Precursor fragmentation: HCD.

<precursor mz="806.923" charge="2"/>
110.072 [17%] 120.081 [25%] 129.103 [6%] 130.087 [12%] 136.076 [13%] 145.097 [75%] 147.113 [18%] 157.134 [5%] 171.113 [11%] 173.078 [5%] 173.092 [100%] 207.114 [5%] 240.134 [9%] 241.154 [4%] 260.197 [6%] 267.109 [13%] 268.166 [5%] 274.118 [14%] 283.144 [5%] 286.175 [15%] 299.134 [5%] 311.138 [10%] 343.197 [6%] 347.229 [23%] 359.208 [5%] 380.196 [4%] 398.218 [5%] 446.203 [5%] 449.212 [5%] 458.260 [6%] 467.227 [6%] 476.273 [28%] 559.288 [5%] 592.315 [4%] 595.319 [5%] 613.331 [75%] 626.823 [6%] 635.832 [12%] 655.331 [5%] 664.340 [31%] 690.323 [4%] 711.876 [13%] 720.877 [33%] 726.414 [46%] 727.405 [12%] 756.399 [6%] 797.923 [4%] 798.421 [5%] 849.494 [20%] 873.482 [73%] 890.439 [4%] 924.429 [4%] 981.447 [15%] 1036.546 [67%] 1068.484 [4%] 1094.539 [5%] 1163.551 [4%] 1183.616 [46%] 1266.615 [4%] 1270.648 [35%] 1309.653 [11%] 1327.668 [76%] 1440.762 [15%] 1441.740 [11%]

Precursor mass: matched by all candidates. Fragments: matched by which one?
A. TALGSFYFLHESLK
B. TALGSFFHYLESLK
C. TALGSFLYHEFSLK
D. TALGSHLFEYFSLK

A, namely TALGSFYFLHESLK. The b and y ions that match come to 21 for A, 18 for B, 17 for C and 16 for D.

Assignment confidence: confident
Annotated peaks:
147.11 y1 +K
260.20 y2 +L
347.23 y3 +S
476.27 y4 +E
613.33 y5 +H
726.41 y6 +L
873.48 y7 +F
1036.55 y8 +Y
1183.62 y9 +F
592.32 y9^2
1270.65 y10 +S
635.83 y10^2
1327.67 y11 +G
664.34 y11^2
1440.76 y12 +L
720.88 y12^2
756.40 y13^2 +A
173.09 b2 +TA
286.18 b3 +L
343.20 b4 +G
1266.62 b11
129.10 y1-18
130.09 y1-17
458.26 y4-18
595.32 y5-18
626.82 y10-18^2
1309.65 y11-18
655.33 y11-18^2
711.88 y12-18^2
268.17 b3-18
559.29 b6-18
145.10 a2
797.92 prec-18^2
171.11 int(LG)
267.11 int(HE)
283.14 int(FY-28)
311.14 int(FY)
380.20 int(LHE)
398.22 int(FLH)
467.23 int(LHES)
110.07 imm. H
120.08 imm. F
136.08 imm. Y
798.42 prec-18^2 M+1